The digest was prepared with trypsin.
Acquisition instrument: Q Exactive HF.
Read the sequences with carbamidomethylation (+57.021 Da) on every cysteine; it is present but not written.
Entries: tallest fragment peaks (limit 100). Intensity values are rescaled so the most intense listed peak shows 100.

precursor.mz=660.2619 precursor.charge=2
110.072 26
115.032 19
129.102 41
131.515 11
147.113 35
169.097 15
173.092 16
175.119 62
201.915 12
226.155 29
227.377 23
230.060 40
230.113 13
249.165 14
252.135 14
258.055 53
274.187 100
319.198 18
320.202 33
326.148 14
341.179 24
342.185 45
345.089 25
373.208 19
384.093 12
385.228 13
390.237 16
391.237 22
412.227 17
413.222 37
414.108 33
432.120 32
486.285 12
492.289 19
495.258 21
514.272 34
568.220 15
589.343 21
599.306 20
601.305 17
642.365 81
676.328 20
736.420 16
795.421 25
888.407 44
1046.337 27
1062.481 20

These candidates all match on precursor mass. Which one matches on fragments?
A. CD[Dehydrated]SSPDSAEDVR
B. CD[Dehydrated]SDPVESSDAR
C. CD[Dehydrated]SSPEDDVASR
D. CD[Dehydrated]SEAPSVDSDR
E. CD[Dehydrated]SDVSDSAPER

A, peptide CD[Dehydrated]SSPDSAEDVR. Matched ions (b and y): 9 for A, 4 for B, 6 for C, 4 for D and 4 for E.

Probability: 90%
Peak labels:
- y1, 175.119
- a2, 230.060
- b2, 258.055
- y2, 274.187
- b3, 345.089
- b4-H2O, 414.108
- b4, 432.120
- y6, 676.328
- y8, 888.407
- b10, 1046.337
- y10, 1062.481